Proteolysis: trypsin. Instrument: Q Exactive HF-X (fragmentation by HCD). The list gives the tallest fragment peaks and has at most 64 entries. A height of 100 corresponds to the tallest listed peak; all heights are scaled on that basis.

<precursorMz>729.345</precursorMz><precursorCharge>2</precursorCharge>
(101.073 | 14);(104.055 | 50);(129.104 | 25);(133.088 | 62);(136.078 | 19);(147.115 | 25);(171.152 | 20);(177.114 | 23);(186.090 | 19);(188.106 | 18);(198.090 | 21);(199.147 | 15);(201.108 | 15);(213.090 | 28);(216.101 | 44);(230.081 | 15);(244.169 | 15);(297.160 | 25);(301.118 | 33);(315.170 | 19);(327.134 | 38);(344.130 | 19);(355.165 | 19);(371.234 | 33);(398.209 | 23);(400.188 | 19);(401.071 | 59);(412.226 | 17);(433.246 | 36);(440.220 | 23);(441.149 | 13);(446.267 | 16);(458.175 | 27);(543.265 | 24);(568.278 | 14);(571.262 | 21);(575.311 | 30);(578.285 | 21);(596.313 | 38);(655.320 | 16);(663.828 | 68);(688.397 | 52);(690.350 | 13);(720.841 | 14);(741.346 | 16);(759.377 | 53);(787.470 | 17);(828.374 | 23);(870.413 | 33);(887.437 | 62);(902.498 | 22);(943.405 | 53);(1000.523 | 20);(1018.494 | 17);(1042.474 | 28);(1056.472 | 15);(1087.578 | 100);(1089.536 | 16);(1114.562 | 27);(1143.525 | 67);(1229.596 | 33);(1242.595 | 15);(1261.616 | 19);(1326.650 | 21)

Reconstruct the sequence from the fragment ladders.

With a charge of 2+, the precursor at m/z 729.345 amounts to 1456.675 Da as a neutral molecule.

y series, C-terminal residue first, counted from water plus a proton (19.018):
y1 147.115: +128.097 = K
y ion 433.246: +286.131 = a gap, left open
y ion 596.313: +163.067 = Y
y ion 759.377: +163.064 = Y
y ion 887.437: +128.060 = Q
y ion 1000.523: +113.086 = L/I
y ion 1114.562: +114.039 = N
y ion 1229.596: +115.034 = D
y ion 1326.650: +97.054 = P
From the last y ion to the intact peptide (MH+): 131.03 = M

b series from the N-terminal end, starting value H+ (1.007):
b ion 344.130: +343.123 = a gap, left open
b ion 458.175: +114.045 = N
b ion 571.262: +113.087 = L/I

Combined: MPDNLQYY[286.131 Da]K. These steps give only the mass of each gap. L is written for L/I.

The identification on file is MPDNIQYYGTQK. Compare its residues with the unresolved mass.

Gap 286.131 -> GTQ (286.128)
Peptide mass: 1456.666 Da (calculated).

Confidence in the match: probable, 90%
Fragment annotation:
101.073 imm Q
104.055 imm M
129.104 y1-H2O+
136.078 imm Y
147.115 y1+
201.108 a2+
327.134 internal PDN
344.130 b3+
433.246 y4+
440.220 internal PDNI
441.149 b4-NH3+
458.175 b4+
543.265 a5+
568.278 internal PDNIQ
571.262 b5+
596.313 y5+
655.320 y11-NH3++
663.828 y11++
720.841 prec-NH3++
759.377 y6+
870.413 y7-NH3+
887.437 y7+
1000.523 y8+
1114.562 y9+
1229.596 y10+
1326.650 y11+
Probable co-eluting peptide: NTVTVDSYGSGMAR, 2+, precursor 729.35. Ions: b2+ 216.101, b3+ 315.170, y7+ 741.346, y8+ 828.374, y9+ 943.405, y10+ 1042.474, y11+ 1143.525, y12+ 1242.595